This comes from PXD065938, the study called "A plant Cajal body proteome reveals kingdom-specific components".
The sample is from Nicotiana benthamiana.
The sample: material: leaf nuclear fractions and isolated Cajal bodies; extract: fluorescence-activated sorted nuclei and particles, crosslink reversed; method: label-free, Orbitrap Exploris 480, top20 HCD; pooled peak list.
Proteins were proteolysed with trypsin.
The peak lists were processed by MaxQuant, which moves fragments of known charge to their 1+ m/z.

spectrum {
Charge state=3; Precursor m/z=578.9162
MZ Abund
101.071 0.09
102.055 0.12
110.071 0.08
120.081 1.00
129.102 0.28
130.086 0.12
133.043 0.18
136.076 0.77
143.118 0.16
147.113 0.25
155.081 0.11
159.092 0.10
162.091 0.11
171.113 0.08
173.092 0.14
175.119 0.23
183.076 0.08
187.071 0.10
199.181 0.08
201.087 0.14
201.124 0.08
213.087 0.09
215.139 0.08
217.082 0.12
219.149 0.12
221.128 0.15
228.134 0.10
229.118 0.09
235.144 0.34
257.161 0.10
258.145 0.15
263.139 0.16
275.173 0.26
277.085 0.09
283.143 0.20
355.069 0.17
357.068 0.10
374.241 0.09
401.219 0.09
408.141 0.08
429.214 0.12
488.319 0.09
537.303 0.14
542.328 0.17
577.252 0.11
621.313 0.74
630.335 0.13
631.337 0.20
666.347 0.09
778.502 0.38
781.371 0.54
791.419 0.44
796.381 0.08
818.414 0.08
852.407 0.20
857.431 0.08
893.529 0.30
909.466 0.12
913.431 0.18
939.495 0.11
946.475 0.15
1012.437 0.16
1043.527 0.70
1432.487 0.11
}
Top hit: EAFVEM[Oxidation]C[Carbamidomethyl]ADEYVQK, 99%
Modifications: oxidation on M6 and carbamidomethylation on C7 | Calculated mass: 1733.7277 Da | Mass error: -0.5 ppm | Matched intensity: 41% | Backbone bonds with an ion: 9 of 13 | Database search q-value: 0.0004
Labelled peaks: imm Q 101.071 | a1 102.055 | imm F 120.081 | y1-H2O 129.102 | y1-NH3 130.086 | imm C(cam) 133.043 | imm Y 136.076 | y1 147.113 | a2 173.092 | b2-H2O 183.076 | b2 201.087 | y2-H2O 257.161 | y2-NH3 258.145 | y2 275.173 | y3 374.241 | internal-DEY 408.141 | b4-H2O 429.214 | y4 537.303 | y5 666.347 | y6 781.371 | y7 852.407 | y8 1012.437